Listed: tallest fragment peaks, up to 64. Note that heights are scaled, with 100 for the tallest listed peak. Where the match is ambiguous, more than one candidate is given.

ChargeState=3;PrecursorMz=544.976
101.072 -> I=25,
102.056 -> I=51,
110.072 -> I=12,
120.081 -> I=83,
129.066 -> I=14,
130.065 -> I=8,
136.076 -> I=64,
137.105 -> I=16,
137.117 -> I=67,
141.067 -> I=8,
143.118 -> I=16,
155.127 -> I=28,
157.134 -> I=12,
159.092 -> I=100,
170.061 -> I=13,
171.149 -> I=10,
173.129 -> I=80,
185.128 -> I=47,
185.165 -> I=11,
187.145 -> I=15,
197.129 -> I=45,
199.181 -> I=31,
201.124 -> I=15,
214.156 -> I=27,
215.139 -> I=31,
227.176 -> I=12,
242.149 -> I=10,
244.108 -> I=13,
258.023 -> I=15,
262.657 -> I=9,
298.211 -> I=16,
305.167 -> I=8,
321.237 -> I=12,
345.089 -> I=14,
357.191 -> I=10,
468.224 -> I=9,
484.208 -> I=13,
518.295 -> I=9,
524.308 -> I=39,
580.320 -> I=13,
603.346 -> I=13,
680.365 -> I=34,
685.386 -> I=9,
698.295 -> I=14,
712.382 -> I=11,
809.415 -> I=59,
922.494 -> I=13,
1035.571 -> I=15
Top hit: QLWGLLIEETEK[+8.0142]R[+10.0083]
Conf.: secure
Formula: C61[13C]12H119N13[15N]6O22; Bonds covered: 8 of 12; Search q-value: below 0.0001; Stretches of unproven order: Q1-L2, G4-L5, E9-E11
Peak labels: 101.072 = a1; 102.056 = immonium E; 159.092 = immonium W; 185.128 = y1; 214.156 = a2; 242.149 = b2; 321.237 = y2; 357.191 = LWG internal; 468.224 = b4-17; 518.295 = y8(2+); 580.320 = b5-18; 603.346 = y10(2+); 680.365 = y5; 809.415 = y6; 922.494 = y7; 1035.571 = y8

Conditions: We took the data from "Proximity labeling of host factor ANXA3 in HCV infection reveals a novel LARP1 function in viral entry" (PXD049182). The digesting enzyme was trypsin. These are HCD spectra acquired on Q Exactive.